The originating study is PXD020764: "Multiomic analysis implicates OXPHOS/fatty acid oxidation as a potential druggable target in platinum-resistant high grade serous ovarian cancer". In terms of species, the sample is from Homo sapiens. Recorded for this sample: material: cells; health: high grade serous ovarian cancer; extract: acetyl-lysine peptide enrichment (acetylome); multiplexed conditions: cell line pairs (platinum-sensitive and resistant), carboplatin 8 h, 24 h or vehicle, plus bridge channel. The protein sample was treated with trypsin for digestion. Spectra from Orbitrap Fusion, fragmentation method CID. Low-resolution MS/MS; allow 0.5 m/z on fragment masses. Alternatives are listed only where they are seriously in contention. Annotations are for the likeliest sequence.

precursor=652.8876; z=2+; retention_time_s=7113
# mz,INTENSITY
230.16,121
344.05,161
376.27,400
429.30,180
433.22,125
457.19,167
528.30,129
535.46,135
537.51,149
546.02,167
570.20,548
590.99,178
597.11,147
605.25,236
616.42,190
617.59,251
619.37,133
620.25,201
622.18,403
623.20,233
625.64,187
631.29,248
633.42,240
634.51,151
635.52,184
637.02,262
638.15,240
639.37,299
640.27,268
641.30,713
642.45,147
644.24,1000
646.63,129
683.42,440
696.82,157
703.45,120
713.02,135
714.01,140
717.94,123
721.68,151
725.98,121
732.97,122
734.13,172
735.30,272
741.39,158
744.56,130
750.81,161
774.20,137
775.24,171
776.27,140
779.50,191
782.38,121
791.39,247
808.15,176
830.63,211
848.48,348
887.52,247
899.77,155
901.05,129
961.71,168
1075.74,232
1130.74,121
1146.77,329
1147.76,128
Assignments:
b1	344.05
a2	429.30
b2	457.19
b3	570.20
y5-17	605.25
y5	622.18
parent-18^2+	644.24
b4	683.42
y6	735.30
b5	830.63
y7	848.48
b6	887.52
b8	1130.74
Plausible peptides:
  (+229.16)-NLLIFGWGR [firm, 99%]
Modified residues: a TMT 6/10/11-plex tag on the N-terminus | Elemental formula: C60[13C]4H98N15[15N]O13 | Monoisotopic mass: 1303.7604 Da | Matched intensity: 31% | Cleavages seen: 7 of 8 | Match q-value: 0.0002 | Protein match: Chromodomain-helicase-DNA-binding protein 6 (CHD6, Q8TD26) | Position in protein: 1103-1111